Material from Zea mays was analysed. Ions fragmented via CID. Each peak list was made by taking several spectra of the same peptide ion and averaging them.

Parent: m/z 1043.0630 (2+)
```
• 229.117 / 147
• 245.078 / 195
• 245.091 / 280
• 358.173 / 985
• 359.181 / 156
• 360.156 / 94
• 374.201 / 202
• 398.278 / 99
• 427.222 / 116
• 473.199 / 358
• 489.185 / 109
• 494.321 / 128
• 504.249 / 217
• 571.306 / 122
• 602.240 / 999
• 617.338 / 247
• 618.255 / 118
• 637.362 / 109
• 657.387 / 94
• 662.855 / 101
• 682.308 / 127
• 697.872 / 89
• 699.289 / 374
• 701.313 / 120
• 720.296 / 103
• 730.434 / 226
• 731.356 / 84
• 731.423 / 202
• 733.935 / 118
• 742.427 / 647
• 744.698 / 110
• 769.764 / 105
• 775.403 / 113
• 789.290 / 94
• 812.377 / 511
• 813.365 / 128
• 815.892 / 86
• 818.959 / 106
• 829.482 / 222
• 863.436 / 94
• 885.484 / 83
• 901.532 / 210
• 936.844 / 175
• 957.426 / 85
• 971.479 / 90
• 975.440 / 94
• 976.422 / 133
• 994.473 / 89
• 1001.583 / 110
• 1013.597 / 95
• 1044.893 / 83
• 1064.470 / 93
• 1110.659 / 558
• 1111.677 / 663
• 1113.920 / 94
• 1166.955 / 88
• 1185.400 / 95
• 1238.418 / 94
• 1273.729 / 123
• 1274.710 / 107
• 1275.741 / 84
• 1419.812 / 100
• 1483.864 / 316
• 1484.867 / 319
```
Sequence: (ac)-AMIDEPLYPIAVLIDELK (prob. 99%)
Modifications: acetylation on the N-terminus
Calculated monoisotopic mass: 2084.1115 Da
Share of listed intensity explained: 66%
Bonds covered: 12 of 17
Peaks accounted for: 229.117 internal-ID, 245.091 b2, 358.173 b3, 359.181 b3 iso1, 360.156 internal-MID, 374.201 internal-PLY, 473.199 b4, 489.185 internal-MIDE, 494.321 internal-PIAVL, 504.249 y4, 602.240 b5, 617.338 y5, 637.362 y11^2, 699.289 b6, 730.434 y6, 742.427 y13^2, 812.377 b7, 829.482 y7, 957.426 b8-H2O, 975.440 b8, 1013.597 y9, 1110.659 y10, 1111.677 y10 iso1, 1273.729 y11, 1483.864 y13, 1484.867 y13 iso1